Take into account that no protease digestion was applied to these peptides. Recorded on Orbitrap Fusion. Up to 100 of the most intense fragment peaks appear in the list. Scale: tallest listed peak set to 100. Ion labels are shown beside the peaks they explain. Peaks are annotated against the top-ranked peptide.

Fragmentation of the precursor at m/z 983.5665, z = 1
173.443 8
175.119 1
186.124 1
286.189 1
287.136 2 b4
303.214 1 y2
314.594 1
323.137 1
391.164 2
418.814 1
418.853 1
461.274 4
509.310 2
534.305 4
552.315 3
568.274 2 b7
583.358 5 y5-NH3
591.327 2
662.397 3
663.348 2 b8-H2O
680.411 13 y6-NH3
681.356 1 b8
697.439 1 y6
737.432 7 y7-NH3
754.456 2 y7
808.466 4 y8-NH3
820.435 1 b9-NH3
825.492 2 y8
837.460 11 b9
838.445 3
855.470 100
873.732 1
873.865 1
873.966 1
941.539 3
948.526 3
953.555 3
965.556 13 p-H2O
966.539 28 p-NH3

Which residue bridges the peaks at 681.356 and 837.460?
The gap comes to 156.104. The residue that fits is arginine (R), residue mass 156.101.

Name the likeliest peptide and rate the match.
1. ASAGPPSLRK | very high